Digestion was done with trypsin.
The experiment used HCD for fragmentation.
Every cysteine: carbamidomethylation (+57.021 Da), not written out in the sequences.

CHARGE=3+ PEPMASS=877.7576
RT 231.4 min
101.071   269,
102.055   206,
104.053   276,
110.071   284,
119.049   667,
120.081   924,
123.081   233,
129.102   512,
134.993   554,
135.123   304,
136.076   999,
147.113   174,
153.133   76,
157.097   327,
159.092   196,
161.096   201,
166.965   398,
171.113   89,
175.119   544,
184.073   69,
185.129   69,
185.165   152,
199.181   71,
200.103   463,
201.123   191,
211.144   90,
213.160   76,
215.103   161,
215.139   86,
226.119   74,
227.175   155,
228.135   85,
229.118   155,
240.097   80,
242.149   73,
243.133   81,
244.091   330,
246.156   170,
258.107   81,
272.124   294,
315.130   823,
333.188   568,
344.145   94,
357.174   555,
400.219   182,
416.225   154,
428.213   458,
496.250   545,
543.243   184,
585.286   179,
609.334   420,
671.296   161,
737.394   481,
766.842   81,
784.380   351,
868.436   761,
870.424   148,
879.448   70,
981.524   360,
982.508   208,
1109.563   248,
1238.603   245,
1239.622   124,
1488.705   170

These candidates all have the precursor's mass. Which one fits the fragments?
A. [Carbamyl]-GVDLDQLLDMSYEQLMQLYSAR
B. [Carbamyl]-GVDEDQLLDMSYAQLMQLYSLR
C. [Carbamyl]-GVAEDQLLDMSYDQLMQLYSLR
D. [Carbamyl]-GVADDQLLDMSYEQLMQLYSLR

The peptide is [Carbamyl]-GVDLDQLLDMSYEQLMQLYSAR (A).

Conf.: 90%
Peaks accounted for: 101.07 [imm. Q], 102.06 [imm. E], 104.05 [imm. M], 136.08 [imm. Y], 175.12 [y(1)], 199.18 [internal LL-CO], 200.10 [b(2)], 201.12 [internal DL-CO], 215.10 [internal VD], 227.18 [internal LL], 229.12 [internal DL], 240.10 [internal EQ-H2O], 242.15 [internal QL], 244.09 [internal DQ], 246.16 [y(2)], 258.11 [internal EQ], 315.13 [b(3)], 333.19 [y(3)], 344.15 [internal DLD], 357.17 [internal LDQ], 400.22 [a(4)], 428.21 [b(4)], 496.25 [y(4)], 543.24 [b(5)], 609.33 [y(5)], 671.30 [b(6)], 737.39 [y(6)], 784.38 [b(7)], 868.44 [y(7)], 879.45 [b(8)-H2O], 981.52 [y(8)], 1109.56 [y(9)], 1238.60 [y(10)], 1488.71 [y(12)]